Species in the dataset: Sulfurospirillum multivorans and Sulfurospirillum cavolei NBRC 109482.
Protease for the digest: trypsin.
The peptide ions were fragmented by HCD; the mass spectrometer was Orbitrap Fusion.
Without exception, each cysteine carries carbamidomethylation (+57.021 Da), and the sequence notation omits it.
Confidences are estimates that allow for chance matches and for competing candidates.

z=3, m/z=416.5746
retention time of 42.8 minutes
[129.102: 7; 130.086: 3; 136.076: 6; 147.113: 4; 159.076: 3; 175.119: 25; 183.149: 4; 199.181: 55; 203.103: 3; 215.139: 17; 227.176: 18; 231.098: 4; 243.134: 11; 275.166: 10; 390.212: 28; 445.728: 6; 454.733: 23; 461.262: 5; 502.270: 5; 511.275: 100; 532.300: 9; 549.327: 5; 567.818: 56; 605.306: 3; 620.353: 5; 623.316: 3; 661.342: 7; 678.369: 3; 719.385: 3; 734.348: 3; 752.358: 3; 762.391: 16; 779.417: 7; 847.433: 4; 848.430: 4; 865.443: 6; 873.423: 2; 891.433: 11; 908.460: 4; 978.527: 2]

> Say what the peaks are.
511.275 y8^2; 567.818 y9^2; 199.181 a2; 390.212 y6^2; 175.119 y1; 454.733 y7^2; 227.176 b2; 215.139 internal LE-CO; 762.391 y6-NH3; 243.134 internal LE; 891.433 y7-NH3; 275.166 y4^2; 532.300 y4-NH3; 661.342 y5-NH3; 779.417 y6; 445.728 y7-H2O^2; 549.327 y4; 502.270 y8-H2O^2; 461.262 y3-NH3; 908.460 y7; 231.098 internal ET; 203.103 internal ET-CO; 678.369 y5

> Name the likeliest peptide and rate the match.
ILLETEAFRR, 99%